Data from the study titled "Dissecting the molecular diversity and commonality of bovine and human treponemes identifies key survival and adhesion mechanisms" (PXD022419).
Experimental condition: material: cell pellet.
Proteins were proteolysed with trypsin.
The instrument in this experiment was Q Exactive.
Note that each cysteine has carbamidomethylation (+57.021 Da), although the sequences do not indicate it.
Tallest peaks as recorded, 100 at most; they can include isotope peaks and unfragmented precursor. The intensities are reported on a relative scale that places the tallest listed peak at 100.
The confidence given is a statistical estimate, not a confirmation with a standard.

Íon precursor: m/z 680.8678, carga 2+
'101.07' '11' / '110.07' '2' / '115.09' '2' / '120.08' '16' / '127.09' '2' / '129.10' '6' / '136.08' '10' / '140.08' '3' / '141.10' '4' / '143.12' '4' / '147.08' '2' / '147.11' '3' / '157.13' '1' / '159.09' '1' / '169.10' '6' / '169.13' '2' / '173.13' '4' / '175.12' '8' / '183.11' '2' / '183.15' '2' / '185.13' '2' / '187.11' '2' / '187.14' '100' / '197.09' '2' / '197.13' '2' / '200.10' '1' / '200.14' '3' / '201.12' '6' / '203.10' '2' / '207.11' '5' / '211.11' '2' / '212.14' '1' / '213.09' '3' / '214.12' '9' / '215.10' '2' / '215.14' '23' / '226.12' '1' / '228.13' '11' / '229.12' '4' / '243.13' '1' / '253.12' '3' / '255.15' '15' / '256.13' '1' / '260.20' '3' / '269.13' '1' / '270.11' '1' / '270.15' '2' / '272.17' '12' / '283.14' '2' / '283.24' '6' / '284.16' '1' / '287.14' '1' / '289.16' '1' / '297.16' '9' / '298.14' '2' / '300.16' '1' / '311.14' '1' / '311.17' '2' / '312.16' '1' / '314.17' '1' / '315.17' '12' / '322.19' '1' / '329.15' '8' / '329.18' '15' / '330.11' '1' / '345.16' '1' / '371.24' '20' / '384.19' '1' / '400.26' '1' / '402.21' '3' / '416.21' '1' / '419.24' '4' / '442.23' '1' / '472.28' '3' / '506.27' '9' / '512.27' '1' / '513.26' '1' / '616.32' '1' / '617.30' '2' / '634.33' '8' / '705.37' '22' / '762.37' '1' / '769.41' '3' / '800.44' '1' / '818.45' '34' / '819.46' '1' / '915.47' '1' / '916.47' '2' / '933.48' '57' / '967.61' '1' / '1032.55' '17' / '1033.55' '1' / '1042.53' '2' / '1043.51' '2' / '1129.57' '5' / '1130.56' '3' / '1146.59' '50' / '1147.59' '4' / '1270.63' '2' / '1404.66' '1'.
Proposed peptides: {"TINVDLAQSFPR": "confident"}
Error: +4.7 ppm; Explained intensity: 74%; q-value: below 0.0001; From protein: Aspartate--tRNA(Asp/Asn) ligase (aspS, A0AA87TEY6); Position in protein: 266-277; Measured neutral mass: 1359.721 Da
Marked peaks: 101.07 [Q immonium], 120.08 [F immonium], 157.13 [LA-CO internal], 175.12 [y1], 185.13 [LA internal], 187.11 [VD-CO internal], 187.14 [a2], 197.13 [b2-H2O], 200.10 [AQ internal], 200.14 [IN-CO internal], 201.12 [DL-CO internal], 214.12 [NV internal], 215.10 [VD internal], 215.14 [b2], 228.13 [IN internal], 229.12 [DL internal], 255.15 [y2-NH3], 269.13 [AQS-H2O internal], 272.17 [y2], 287.14 [AQS internal], 300.16 [DLA internal], 311.17 [b3-H2O], 312.16 [b3-NH3], 329.15 [NVD internal], 329.18 [b3], 402.21 [y3-NH3], 419.24 [y3], 506.27 [y4], 616.32 [y5-H2O], 617.30 [y5-NH3], 634.33 [y5], 705.37 [y6], 800.44 [y7-H2O], 818.45 [y7], 819.46 [y7 13C], 915.47 [y8-H2O], 933.48 [y8], 1032.55 [y9], 1033.55 [y9 13C], 1129.57 [y10-NH3], 1146.59 [y10], 1147.59 [y10 13C]